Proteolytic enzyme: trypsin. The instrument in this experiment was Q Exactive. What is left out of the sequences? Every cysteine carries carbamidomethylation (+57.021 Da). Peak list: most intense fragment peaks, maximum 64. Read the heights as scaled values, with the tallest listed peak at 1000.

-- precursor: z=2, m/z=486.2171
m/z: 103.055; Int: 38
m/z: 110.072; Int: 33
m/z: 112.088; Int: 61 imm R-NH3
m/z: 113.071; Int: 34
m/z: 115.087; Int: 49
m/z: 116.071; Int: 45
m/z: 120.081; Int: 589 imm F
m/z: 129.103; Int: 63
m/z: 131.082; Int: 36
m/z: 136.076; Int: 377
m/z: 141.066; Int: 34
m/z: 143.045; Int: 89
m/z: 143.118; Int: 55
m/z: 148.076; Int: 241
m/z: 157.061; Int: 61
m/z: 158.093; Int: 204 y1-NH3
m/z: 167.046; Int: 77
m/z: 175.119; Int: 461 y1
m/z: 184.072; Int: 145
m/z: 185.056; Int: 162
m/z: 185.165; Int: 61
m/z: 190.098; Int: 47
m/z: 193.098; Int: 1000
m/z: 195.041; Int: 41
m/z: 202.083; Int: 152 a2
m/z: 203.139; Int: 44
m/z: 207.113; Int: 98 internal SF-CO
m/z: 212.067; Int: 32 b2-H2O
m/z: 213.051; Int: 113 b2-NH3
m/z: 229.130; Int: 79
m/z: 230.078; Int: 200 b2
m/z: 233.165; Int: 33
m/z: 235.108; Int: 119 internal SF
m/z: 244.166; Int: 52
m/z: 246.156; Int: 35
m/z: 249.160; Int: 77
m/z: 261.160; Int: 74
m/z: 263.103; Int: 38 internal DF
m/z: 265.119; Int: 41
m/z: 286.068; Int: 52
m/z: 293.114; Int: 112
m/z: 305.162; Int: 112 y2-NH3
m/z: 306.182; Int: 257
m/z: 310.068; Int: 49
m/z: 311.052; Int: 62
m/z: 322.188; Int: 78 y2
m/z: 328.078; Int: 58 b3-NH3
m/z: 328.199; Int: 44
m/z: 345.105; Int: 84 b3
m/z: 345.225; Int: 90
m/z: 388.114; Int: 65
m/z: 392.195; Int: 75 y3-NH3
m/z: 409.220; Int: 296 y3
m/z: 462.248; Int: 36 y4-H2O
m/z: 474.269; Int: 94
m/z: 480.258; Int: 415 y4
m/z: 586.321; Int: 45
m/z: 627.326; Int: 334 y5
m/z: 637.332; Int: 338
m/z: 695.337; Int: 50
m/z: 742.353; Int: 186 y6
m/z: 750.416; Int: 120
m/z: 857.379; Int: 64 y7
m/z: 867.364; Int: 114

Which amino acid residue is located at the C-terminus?
Arginine, written R.

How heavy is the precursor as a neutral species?
970.420 Da, calculated as (m/z − 1.00728) × 2.

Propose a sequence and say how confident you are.
NDDFASFR (99%)